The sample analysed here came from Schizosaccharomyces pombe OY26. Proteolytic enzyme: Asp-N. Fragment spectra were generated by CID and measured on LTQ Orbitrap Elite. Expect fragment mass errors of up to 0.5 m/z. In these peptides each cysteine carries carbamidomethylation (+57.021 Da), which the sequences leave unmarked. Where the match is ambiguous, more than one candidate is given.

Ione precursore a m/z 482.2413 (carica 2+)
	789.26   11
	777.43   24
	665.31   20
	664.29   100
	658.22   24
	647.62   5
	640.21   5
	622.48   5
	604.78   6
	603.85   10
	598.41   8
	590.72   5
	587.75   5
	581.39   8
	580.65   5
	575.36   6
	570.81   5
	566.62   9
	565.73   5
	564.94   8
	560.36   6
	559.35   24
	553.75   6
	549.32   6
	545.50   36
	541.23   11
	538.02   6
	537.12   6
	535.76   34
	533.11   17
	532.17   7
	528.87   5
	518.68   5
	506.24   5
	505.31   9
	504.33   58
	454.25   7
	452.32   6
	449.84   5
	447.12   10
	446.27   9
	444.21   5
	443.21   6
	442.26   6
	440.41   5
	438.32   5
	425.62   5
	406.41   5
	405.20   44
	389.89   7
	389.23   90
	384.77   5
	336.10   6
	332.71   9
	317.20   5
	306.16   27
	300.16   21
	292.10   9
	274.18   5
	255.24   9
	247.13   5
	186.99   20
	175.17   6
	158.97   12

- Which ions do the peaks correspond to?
  y1	175.17
y2	306.16
y3	405.20
y4	504.33
y5	664.29
y5^2+	332.71
y6	777.43
y6^2+	389.23
b2	186.99
b3	300.16
b5	559.35
b6	658.22
b7	789.26
b4-H2O	442.26
b5-H2O	541.23
b6-H2O	640.21
a2	158.97
y4 isotope	505.31
b5 isotope	560.36
y5 isotope	665.31

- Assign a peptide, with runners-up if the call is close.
  DALCVVMR (confidence 0.99)

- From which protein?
  Phospho-2-dehydro-3-deoxyheptonate aldolase, tyrosine-inhibited (aro4, Q9UT09), residues 97 to 104.